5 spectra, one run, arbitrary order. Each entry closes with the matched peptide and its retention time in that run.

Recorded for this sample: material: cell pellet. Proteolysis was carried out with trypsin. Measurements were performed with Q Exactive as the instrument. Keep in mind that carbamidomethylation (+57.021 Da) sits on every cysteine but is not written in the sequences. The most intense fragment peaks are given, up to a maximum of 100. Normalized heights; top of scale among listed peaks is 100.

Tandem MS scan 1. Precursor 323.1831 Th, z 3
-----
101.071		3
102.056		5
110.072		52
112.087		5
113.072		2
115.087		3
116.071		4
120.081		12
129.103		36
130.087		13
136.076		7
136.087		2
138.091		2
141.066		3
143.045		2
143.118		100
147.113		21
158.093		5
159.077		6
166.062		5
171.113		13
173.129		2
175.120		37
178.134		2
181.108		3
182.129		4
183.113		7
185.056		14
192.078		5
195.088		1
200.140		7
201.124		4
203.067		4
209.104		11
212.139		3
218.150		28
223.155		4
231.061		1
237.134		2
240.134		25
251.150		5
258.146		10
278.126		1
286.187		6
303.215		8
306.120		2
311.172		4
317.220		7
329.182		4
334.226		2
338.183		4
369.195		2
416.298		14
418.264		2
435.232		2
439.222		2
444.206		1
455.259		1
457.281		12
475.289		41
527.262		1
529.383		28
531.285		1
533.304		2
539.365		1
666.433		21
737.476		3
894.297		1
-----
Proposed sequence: DDAHLLKR
Probability correct: 99%
Close rivals: none
Ions assigned: 110.072 (imm. H) | 112.087 (imm. R-NH3) | 158.093 (y1-NH3) | 175.120 (y1) | 200.140 (y3-NH3^2+) | 203.067 (a2) | 231.061 (b2) | 286.187 (y2-NH3) | 303.215 (y2) | 416.298 (y3) | 529.383 (y4) | 666.433 (y5) | 737.476 (y6)
Elution time: 18.7 minutes

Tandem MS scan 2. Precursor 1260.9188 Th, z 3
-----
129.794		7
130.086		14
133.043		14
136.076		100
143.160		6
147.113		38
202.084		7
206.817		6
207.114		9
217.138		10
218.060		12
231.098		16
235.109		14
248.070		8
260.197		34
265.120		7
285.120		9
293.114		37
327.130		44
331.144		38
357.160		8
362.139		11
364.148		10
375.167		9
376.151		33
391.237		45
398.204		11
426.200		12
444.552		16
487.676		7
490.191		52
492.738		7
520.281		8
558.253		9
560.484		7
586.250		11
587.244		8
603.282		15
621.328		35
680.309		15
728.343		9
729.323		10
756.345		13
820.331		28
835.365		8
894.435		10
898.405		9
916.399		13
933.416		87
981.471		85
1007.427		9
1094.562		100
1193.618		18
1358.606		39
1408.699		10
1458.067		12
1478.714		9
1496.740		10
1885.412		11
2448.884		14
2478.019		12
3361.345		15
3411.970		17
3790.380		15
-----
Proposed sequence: NPYDLGCLPDNVCGLAAYEYSNTVLSCITEMLK
Probability correct: 99%
Close rivals: none
Ions assigned: 130.086 (y1-NH3) | 133.043 (imm. C(cam)) | 136.076 (imm. Y) | 147.113 (y1) | 202.084 (int. SN) | 207.114 (int. AY-CO) | 218.060 (int. GC) | 231.098 (int. TE) | 235.109 (int. AY) | 248.070 (int. SC) | 260.197 (y2) | 265.120 (int. YE-CO) | 293.114 (int. YE) | 327.130 (int. PDN) | 331.144 (int. LGC) | 357.160 (b3-H2O) | 362.139 (int. TEM) | 364.148 (int. AYE) | 375.167 (b3) | 376.151 (int. PYD) | 391.237 (y3) | 426.200 (int. PDNV) | 490.191 (b4) | 520.281 (y4) | 586.250 (b5-NH3) | 603.282 (b5) | 621.328 (y5) | 820.331 (b7) | 894.435 (y7) | 916.399 (b8-NH3) | 933.416 (b8) | 981.471 (y8) | 1094.562 (y9) | 1193.618 (y10) | 1358.606 (b12) | 1478.714 (y13-NH3)
Elution time: 98.8 minutes

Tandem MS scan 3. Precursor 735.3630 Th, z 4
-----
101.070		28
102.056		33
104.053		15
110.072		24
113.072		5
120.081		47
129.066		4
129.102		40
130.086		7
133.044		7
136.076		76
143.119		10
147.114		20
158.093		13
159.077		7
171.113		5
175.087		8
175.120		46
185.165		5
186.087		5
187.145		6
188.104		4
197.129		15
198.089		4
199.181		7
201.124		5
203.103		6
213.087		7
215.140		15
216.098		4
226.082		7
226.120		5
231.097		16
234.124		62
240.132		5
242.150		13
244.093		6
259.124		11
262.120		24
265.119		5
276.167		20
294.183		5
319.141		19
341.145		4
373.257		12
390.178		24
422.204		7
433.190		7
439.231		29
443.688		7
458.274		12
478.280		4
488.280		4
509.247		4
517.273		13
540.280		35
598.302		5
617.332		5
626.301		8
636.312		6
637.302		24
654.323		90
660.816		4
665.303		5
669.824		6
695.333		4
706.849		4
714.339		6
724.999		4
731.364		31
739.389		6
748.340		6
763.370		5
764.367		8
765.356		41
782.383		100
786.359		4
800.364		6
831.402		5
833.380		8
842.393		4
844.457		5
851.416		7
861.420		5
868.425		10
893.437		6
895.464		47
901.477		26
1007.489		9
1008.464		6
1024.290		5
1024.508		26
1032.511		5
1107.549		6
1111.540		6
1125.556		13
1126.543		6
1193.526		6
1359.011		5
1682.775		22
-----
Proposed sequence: NFGAVHIEKENASSDTLTELQNTYTR
Probability correct: 99%
Close rivals: none
Ions assigned: 101.070 (imm. Q) | 102.056 (imm. E) | 110.072 (imm. H) | 120.081 (imm. F) | 129.066 (int. GA) | 136.076 (imm. Y) | 143.119 (int. AV-CO) | 158.093 (y1-NH3) | 159.077 (int. AS) | 171.113 (int. AV) | 175.120 (y1) | 186.087 (int. NA) | 187.145 (int. TL-CO) | 188.104 (int. NT-CO) | 197.129 (int. TL-H2O) | 198.089 (int. NT-H2O) | 203.103 (int. TE-CO) | 213.087 (int. TE-H2O) | 215.140 (int. TL) | 216.098 (int. NT) | 226.082 (int. EN-H2O) | 231.097 (int. TE) | 234.124 (a2) | 242.150 (int. LQ) | 244.093 (int. EN) | 262.120 (b2) | 265.119 (int. TY) | 276.167 (y2) | 319.141 (b3) | 390.178 (b4) | 422.204 (y3-NH3) | 439.231 (y3) | 540.280 (y4) | 626.301 (b6) | 636.312 (y5-H2O) | 637.302 (y5-NH3) | 654.323 (y5) | 706.849 (y25^4+) | 739.389 (b7) | 764.367 (y6-H2O) | 765.356 (y6-NH3) | 782.383 (y6) | 842.393 (b16-NH3^2+) | 851.416 (b8-NH3) | 868.425 (b8) | 895.464 (y7) | 1007.489 (y8-NH3) | 1024.508 (y8) | 1107.549 (b10-H2O) | 1125.556 (b10) | 1682.775 (b16-H2O)
Elution time: 50.2 minutes

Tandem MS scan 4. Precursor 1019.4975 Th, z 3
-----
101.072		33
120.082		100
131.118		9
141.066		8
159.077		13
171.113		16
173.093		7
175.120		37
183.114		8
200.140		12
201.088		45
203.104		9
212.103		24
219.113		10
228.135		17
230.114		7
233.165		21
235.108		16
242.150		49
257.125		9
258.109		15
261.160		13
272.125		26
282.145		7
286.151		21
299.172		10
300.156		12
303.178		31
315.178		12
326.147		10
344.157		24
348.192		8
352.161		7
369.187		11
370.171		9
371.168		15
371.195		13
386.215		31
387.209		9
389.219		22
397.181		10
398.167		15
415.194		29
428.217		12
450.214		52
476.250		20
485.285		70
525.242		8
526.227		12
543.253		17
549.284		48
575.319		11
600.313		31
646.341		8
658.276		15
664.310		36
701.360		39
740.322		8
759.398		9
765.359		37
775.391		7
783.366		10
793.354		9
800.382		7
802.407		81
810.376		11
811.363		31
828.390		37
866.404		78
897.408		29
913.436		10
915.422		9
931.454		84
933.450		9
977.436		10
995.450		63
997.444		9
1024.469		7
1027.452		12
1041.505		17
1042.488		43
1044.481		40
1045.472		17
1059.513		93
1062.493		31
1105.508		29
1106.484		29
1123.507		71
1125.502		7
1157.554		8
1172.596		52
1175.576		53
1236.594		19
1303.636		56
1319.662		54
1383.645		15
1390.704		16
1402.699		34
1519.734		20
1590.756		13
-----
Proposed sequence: ASANAQDGISFIQVAEAFLQETTDVM(+15.99)QR
Probability correct: 99%
Close rivals: none
Ions assigned: 101.072 (imm. Q) | 120.082 (imm. F) | 141.066 (b2-H2O) | 159.077 (b2) | 171.113 (int. GI) | 173.093 (int. AE-CO) | 175.120 (y1) | 200.140 (int. QV-CO) | 201.088 (int. AE) | 203.104 (int. TT) | 212.103 (b3-H2O) | 219.113 (int. AF) | 228.135 (int. QV) | 230.114 (b3) | 233.165 (int. FI-CO) | 235.108 (int. SF) | 242.150 (int. IQ) | 257.125 (int. ANA) | 258.109 (int. QE) | 261.160 (int. FI) | 272.125 (int. AEA) | 282.145 (int. VAE-H2O) | 286.151 (y2-NH3) | 299.172 (int. QVA) | 300.156 (int. VAE) | 303.178 (y2) | 326.147 (b4-H2O) | 344.157 (b4) | 348.192 (int. ISF) | 371.195 (int. LQE) | 386.215 (y3-CH4SO) | 389.219 (int. FIQ) | 397.181 (b5-H2O) | 398.167 (b5-NH3) | 415.194 (b5) | 428.217 (int. QVAE) | 450.214 (y3) | 476.250 (int. SFIQ) | 485.285 (y4-CH4SO) | 525.242 (b6-H2O) | 526.227 (b6-NH3) | 543.253 (b6) | 549.284 (y4) | 600.313 (y5-CH4SO) | 658.276 (b7) | 664.310 (y5) | 701.360 (y6-CH4SO) | 765.359 (y6) | 783.366 (y13-H2O^2+) | 802.407 (y7-CH4SO) | 810.376 (b9-H2O) | 811.363 (b9-NH3) | 828.390 (b9) | 866.404 (y7) | 897.408 (b10-H2O) | 915.422 (b10) | 931.454 (y8-CH4SO) | 977.436 (y8-H2O) | 995.450 (y8) | 1044.481 (b11-H2O) | 1045.472 (b11-NH3) | 1059.513 (y9-CH4SO) | 1062.493 (b11) | 1105.508 (y9-H2O) | 1106.484 (y9-NH3) | 1123.507 (y9) | 1157.554 (b12-H2O) | 1172.596 (y10-CH4SO) | 1175.576 (b12) | 1236.594 (y10) | 1303.636 (b13) | 1319.662 (y11-CH4SO) | 1390.704 (y12-CH4SO) | 1402.699 (b14) | 1519.734 (y13-CH4SO)
Elution time: 98.6 minutes

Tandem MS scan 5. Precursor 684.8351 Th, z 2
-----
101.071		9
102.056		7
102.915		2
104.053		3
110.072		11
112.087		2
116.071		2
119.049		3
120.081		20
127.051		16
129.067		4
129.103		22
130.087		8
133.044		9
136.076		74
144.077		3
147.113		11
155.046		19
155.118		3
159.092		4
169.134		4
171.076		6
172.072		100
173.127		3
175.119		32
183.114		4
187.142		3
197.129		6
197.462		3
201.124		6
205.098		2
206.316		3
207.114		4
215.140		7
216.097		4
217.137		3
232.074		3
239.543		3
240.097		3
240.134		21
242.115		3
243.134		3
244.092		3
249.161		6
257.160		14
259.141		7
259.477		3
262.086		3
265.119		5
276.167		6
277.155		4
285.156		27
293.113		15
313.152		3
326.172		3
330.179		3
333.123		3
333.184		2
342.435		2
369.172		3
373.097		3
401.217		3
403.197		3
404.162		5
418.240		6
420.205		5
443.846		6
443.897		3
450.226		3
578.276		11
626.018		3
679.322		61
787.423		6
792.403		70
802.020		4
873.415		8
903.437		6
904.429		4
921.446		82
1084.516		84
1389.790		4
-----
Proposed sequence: GNIYEITCAATR
Probability correct: 99%
Close rivals: none
Ions assigned: 102.056 (imm. E) | 112.087 (imm. R-NH3) | 133.044 (imm. C(cam)) | 136.076 (imm. Y) | 144.077 (a2) | 155.046 (b2-NH3) | 172.072 (b2) | 175.119 (y1) | 197.129 (int. IT-H2O) | 215.140 (int. IT) | 232.074 (int. CA) | 243.134 (int. EI) | 249.161 (int. IY-CO) | 257.160 (a3) | 259.141 (y2-NH3) | 262.086 (int. TC) | 265.119 (int. YE-CO) | 276.167 (y2) | 277.155 (int. IY) | 285.156 (b3) | 293.113 (int. YE) | 330.179 (y3-NH3) | 333.123 (int. TCA) | 401.217 (y4-NH3) | 404.162 (int. TCAA) | 418.240 (y4) | 578.276 (y5) | 679.322 (y6) | 792.403 (y7) | 903.437 (y8-H2O) | 904.429 (y8-NH3) | 921.446 (y8) | 1084.516 (y9)
Elution time: 43.7 minutes